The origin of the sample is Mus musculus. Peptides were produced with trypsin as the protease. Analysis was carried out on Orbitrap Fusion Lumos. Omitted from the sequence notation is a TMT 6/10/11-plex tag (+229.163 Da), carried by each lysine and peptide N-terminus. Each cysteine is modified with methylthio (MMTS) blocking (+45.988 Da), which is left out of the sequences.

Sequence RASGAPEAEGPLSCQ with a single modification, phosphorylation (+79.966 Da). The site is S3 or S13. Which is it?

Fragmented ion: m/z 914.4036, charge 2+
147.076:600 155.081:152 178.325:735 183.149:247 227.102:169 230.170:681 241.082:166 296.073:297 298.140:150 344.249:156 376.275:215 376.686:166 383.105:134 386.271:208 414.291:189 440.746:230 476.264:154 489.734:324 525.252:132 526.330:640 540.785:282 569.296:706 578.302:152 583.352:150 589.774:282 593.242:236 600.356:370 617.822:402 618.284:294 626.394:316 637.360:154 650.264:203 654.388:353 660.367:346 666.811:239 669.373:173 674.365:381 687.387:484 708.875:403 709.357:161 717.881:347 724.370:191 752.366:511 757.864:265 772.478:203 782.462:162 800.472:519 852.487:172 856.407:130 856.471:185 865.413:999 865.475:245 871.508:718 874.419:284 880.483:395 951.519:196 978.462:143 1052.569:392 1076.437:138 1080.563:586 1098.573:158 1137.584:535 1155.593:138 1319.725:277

The modification is on S3: RAS[Phospho]GAPEAEGPLSCQ. A fit to b7 2+ at 489.734, b10 2+ at 618.284 and b5 at 752.366 is obtained with S3 and not with S13.

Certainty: 99%
Labelled peaks:
y1	147.076
int GP	155.081
int PE	227.102
whole tag	230.170
y2	296.073
int APE	298.140
y3	383.105
b1	386.271
b7-H3PO4 2+	440.746
b8-H3PO4 2+	476.264
b7 2+	489.734
b8 2+	525.252
b3-H3PO4	526.330
b9-H3PO4 2+	540.785
b10-H3PO4 2+	569.296
b4-H3PO4	583.352
b9 2+	589.774
y5	593.242
b11-H3PO4 2+	617.822
b10 2+	618.284
y6	650.264
b5-H3PO4	654.388
b11 2+	666.811
b12-H3PO4 2+	674.365
b13-H3PO4 2+	717.881
a5	724.370
b5	752.366
b13-H2O 2+	757.864
precursor-H3PO4 2+	865.413
b7-H3PO4	880.483
b8-H3PO4	951.519
b7	978.462
y10	1076.437
b9-H3PO4	1080.563
b10-H3PO4	1137.584